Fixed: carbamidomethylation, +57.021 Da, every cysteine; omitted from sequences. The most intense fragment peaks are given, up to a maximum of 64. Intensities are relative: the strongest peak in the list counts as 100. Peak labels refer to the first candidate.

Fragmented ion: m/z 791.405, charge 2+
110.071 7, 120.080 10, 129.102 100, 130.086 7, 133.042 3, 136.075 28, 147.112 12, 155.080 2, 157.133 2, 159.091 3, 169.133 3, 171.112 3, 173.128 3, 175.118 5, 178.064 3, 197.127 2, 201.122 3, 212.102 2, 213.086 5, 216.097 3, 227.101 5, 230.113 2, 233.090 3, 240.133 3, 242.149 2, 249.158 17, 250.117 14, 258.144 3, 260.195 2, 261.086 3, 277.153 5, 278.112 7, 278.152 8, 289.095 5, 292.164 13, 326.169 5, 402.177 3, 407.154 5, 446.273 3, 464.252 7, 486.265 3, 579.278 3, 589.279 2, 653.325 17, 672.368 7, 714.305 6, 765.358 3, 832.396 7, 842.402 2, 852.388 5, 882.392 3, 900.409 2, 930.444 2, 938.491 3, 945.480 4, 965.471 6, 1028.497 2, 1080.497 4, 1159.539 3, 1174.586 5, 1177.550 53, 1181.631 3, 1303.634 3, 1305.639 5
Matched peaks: y1-18 = 129.10, y1-17 = 130.09, Imm-Y = 136.08, y1 = 147.11, Imm-W = 159.09, a2 = 249.16, b2 = 277.15, y2 = 278.15, int(PDL) = 326.17, y4 = 464.25, y5 = 579.28, y10^2 = 589.28, y11^2 = 653.33, int(PDLSWD) = 714.31, y6 = 765.36, y7 = 852.39, y8 = 965.47, y9 = 1080.50, y10-18 = 1159.54, y10 = 1177.55, y11 = 1305.64
Shortlist:
- LYKPDLSWDSVMK: almost certain
Matched intensity: 63%
Bonds covered: 10 of 12
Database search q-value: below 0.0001
Protein match: Gamma-interferon-inducible lysosomal thiol reductase (ifi30, B2RFS3)
Protein positions: 164-176
Taxon: Sparus aurata
Order taken from the database: L1-Y2, S10-V11

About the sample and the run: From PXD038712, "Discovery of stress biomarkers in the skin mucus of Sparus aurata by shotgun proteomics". Organism(s): Sparus aurata. Conditions of this sample: material: skin mucus; treatment: hypoxia. The enzyme used for digestion was trypsin. Measured on Q Exactive.